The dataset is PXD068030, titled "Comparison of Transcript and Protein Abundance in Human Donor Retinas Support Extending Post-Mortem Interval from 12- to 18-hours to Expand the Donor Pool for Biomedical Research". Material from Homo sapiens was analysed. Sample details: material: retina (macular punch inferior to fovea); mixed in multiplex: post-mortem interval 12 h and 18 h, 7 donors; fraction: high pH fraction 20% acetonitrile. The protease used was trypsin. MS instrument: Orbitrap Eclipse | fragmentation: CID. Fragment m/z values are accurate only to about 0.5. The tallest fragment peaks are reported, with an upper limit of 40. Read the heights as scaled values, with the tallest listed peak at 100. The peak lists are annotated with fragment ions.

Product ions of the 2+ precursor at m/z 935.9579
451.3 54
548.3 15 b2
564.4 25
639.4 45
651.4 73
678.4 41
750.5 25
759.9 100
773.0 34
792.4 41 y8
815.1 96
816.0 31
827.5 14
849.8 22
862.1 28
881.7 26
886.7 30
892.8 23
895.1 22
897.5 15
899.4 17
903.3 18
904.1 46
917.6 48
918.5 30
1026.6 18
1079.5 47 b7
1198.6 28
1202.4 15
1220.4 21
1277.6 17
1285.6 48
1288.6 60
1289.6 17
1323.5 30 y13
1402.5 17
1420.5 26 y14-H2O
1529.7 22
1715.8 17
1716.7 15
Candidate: (+304.21)-QDAC(+57.02)QGDSGGVFAVR
Confidence: low
Neutral mass: 1869.901 Da